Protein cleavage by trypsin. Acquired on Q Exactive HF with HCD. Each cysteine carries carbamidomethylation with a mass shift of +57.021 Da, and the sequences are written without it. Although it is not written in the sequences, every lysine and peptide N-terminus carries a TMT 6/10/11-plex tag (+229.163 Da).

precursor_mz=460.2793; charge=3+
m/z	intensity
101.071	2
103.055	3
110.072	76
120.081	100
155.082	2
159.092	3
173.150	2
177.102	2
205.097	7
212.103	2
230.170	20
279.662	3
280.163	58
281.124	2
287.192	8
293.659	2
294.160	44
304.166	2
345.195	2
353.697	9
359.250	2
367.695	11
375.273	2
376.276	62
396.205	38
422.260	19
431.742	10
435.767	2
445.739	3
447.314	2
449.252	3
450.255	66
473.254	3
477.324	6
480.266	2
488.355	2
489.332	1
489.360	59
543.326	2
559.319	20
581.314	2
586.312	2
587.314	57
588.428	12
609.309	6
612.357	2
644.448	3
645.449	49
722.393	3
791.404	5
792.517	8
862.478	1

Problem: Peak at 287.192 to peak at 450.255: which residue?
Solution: Difference 163.063, in line with tyrosine (Y) (residue mass 163.063).

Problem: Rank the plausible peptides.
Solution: GYHFGVLK - 99%

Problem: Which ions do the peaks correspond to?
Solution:
immonium H: 110.072
immonium F: 120.081
int. FG-CO: 177.102
int. FG: 205.097
intact tag: 230.170
b1: 287.192
b3^2: 294.160
int. FGV: 304.166
y1-NH3: 359.250
b4^2: 367.695
y1: 376.276
b5^2: 396.205
a2: 422.260
b6^2: 445.739
b2: 450.255
y2: 489.360
a3: 559.319
b3: 587.314
y3: 588.428
y4: 645.449
b5: 791.404
y5: 792.517

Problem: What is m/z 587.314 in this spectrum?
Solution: The signal at m/z 587.314 corresponds to b3, namely the first 3 residues (GYH), charge 1+.

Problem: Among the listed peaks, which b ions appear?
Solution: b1, b2, b3, b4, b5 and b6.

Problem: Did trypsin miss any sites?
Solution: There are none.

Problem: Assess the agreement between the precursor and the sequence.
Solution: Expected m/z 460.2798; deviation -1.0 ppm.